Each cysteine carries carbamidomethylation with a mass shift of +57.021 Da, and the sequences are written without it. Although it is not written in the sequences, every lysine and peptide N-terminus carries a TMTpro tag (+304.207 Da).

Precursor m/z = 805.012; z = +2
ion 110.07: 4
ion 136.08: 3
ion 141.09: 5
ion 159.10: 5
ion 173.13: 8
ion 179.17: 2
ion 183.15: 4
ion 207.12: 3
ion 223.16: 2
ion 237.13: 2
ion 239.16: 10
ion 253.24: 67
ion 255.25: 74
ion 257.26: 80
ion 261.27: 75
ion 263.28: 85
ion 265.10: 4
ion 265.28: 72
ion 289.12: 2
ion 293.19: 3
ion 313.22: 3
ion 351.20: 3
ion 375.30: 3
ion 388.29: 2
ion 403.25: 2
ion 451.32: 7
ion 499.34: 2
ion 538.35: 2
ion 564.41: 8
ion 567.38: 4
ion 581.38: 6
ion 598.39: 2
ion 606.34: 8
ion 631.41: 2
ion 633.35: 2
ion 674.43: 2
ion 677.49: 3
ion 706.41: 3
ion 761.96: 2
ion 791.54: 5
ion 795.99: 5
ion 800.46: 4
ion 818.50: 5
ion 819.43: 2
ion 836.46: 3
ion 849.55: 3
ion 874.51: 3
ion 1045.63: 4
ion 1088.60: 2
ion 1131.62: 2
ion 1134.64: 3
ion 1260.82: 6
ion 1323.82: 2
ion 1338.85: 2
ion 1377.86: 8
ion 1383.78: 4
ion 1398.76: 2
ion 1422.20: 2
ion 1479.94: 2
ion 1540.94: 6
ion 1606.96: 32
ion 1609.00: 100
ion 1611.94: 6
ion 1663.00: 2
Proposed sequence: DSVVLNLLK
Estimated probability: 65%
Could also be: IAESLNLLK - 25%
Neutral mass: 1608.009 Da
Fragment matches (top candidate): {"451.32": "y1", "564.41": "y2", "606.34": "b3", "677.49": "y3", "791.54": "y4", "795.99": "parent-H2O++", "818.50": "b5", "1045.63": "b7"}

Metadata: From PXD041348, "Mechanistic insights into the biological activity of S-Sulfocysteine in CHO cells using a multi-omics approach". Sampled organism(s): Cricetulus griseus. Sample details: run type: fraction series; strain: CHO-K1 GS; material: cells; extract: tryptic peptides, high pH reversed-phase fraction; fraction: fraction 4. Proteins were proteolysed with trypsin. The mass spectrometer used for acquisition was timsTOF Pro.